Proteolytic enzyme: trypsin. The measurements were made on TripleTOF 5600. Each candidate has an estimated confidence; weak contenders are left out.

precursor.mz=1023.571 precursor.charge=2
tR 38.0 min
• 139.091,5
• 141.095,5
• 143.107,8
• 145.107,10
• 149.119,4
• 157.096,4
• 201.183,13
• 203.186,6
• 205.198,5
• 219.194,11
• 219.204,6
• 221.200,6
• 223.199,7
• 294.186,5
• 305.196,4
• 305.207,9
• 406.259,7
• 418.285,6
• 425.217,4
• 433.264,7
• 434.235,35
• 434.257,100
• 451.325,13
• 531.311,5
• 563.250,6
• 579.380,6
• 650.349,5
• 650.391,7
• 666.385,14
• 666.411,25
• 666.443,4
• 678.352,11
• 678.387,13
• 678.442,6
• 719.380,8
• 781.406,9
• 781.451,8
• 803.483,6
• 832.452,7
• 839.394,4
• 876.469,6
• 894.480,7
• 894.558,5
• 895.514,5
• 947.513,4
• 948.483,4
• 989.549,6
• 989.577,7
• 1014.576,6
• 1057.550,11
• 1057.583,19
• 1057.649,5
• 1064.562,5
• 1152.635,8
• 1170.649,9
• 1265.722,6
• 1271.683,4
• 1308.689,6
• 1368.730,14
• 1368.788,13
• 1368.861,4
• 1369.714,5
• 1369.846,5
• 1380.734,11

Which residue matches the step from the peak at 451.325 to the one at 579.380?
The distance between the peaks is 128.055, which fits the residue mass of glutamine (Q), 128.059.

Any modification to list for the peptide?
The answer is yes: an iTRAQ 8-plex tag on the N-terminus and an iTRAQ 8-plex tag on K12.

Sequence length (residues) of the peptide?
Its length is 12 residues.

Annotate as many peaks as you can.
451.325 y1 +K(+304.21), 579.380 y2 +Q, 666.411 y3 +S, 781.451 y4 +D, 1057.583 y6 +YI, 1170.649 y7 +I, 1368.788 y9 +PT, 434.257 b1 +(+304.21)-E, 531.311 b2 +P, 678.387 b3 +F, 876.469 b5 +PT, 989.549 b6 +I, 1152.635 b7 +Y, 1265.722 b8 +I, 1380.734 b9 +D, 406.259 a1, 650.391 a3, 1014.576 precursor-H2O++, 719.380 int. PFPTIY

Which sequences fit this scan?
(+304.21)-EPFPTIYIDSQK(+304.21) (prob. 0.99)

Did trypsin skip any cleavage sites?
None were missed.

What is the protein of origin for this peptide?
Asparagine--tRNA ligase, cytoplasmic (NARS1, A0ABI7YM19), residues 77 to 88.

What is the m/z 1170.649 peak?
Identity of m/z 1170.649: y7 - the last 7 residues (IYIDSQK), charge 1+.